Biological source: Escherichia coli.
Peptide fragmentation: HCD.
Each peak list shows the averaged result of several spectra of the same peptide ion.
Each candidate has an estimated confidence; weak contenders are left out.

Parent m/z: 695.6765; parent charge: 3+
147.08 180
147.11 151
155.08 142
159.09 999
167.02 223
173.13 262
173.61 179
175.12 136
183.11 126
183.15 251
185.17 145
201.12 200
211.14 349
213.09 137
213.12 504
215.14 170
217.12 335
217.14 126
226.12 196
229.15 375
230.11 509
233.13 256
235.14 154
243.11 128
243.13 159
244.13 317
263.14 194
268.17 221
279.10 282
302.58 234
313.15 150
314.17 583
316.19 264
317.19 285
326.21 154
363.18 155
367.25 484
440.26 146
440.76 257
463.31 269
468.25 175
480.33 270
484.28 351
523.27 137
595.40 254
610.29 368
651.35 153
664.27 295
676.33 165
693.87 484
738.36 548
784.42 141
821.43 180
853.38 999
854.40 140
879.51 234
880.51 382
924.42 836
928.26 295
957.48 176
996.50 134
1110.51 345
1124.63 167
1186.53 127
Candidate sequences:
1) LVTLGGRYDWADQSSFNR (confidence 90%)
PTMs: none
Calculated mass: 2084.0076 Da
Matched intensity: 26%
Order not fixed by the main ion series: L1-D9, S15-N17
Ions assigned: 159.09 imm(W) | 853.38 y7 | 924.42 y8 | 738.36 y6 | 610.29 y5 | 1110.51 y9 | 185.17 a2 | 854.40 y7 iso1 | 523.27 y4 | 175.12 y1